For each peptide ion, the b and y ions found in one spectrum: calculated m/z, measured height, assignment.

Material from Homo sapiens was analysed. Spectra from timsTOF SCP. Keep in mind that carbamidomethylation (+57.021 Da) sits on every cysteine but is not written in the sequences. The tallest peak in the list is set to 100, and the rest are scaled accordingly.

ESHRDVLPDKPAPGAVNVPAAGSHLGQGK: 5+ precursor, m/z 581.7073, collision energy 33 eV
Peak: 320.182 / 59 = y6^2
Peak: 332.193 / 30 = y3
Peak: 362.672 / 60 = b6^2
Peak: 363.698 / 72 = y7^2
Peak: 389.214 / 44 = y4
Peak: 419.214 / 76 = b7^2
Peak: 427.728 / 51 = y9^2
Peak: 463.246 / 57 = y10^2
Peak: 502.298 / 49 = y5
Peak: 510.242 / 37 = b4
Peak: 511.773 / 100 = y11^2
Peak: 525.254 / 37 = b9^2
Peak: 561.307 / 36 = y12^2
Peak: 589.302 / 43 = b10^2
Peak: 625.269 / 44 = b5
Peak: 637.828 / 32 = b11^2
Peak: 639.357 / 30 = y6
Peak: 724.337 / 36 = b6
Peak: 726.389 / 24 = y7
Peak: 750.384 / 43 = b14^2
Peak: 780.418 / 58 = y17^2
Peak: 783.411 / 67 = y8
Peak: 785.902 / 50 = b15^2
Peak: 835.436 / 55 = b16^2
Peak: 837.421 / 79 = b7
Peak: 854.448 / 40 = y9
Peak: 892.458 / 61 = b17^2
Peak: 925.485 / 31 = y10
Peak: 1022.538 / 12 = y11
Peak: 1049.501 / 30 = b9
Peak: 1177.596 / 28 = b10
Peak: 1345.686 / 30 = b12

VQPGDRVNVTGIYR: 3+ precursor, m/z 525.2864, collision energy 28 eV
Peak: 228.134 / 18 = b2
Peak: 338.182 / 6 = y2
Peak: 508.288 / 17 = y4
Peak: 539.312 / 19 = y9^2
Peak: 596.825 / 13 = y10^2
Peak: 609.336 / 10 = y5
Peak: 625.336 / 20 = y11^2
Peak: 673.862 / 100 = y12^2
Peak: 708.404 / 7 = y6
Peak: 737.892 / 14 = y13^2
Peak: 822.447 / 7 = y7
Peak: 921.515 / 8 = y8

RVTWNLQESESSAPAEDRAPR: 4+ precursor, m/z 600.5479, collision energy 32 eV
Peak: 329.177 / 22 = b5^2
Peak: 449.748 / 48 = b7^2
Peak: 456.238 / 48 = y8^2
Peak: 491.757 / 7 = y9^2
Peak: 499.310 / 21 = y4
Peak: 514.270 / 51 = b8^2
Peak: 535.273 / 43 = y10^2
Peak: 543.304 / 28 = b4
Peak: 578.789 / 35 = y11^2
Peak: 614.337 / 28 = y5
Peak: 643.310 / 36 = y12^2
Peak: 657.347 / 49 = b5
Peak: 686.826 / 100 = y13^2
Peak: 751.348 / 37 = y14^2
Peak: 770.431 / 29 = b6
Peak: 815.377 / 28 = y15^2
Peak: 898.489 / 31 = b7
Peak: 911.469 / 3 = y8
Peak: 1027.532 / 29 = b8
Peak: 1064.506 / 14 = b19^2

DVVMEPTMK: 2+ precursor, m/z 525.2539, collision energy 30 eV
Peak: 314.171 / 48 = b3
Peak: 476.254 / 88 = y4
Peak: 605.296 / 48 = y5
Peak: 736.337 / 43 = y6
Peak: 835.405 / 100 = y7

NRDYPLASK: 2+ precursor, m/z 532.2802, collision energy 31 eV
Peak: 234.145 / 42 = y2
Peak: 305.182 / 12 = y3
Peak: 386.178 / 48 = b3
Peak: 515.319 / 21 = y5
Peak: 549.242 / 60 = b4
Peak: 646.294 / 16 = b5
Peak: 678.382 / 27 = y6
Peak: 759.378 / 68 = b6
Peak: 793.409 / 25 = y7
Peak: 830.416 / 100 = b7
Peak: 917.448 / 20 = b8